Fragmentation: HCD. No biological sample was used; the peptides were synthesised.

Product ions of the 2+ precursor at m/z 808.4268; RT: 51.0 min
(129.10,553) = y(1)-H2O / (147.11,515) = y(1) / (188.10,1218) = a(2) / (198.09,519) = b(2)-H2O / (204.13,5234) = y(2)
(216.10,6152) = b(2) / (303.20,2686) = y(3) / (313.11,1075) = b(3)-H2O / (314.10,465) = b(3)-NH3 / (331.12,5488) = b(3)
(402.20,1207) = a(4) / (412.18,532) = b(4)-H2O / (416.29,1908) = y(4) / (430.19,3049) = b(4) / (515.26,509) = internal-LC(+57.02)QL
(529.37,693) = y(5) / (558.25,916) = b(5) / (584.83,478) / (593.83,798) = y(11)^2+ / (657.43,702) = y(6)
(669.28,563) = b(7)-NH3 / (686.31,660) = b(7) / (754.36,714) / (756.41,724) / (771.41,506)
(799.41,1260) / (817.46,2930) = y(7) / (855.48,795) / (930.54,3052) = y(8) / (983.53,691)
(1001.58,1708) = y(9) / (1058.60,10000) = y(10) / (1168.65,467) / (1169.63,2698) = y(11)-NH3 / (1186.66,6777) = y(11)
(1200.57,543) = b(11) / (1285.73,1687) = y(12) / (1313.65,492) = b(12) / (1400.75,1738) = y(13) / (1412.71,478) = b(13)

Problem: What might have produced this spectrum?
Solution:
- NTDVQGALC(+57.02)QLLVGK: 0.99

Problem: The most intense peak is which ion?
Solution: Identity of m/z 1058.60: y(10) - the last 10 residues (GALCQLLVGK), charge 1+.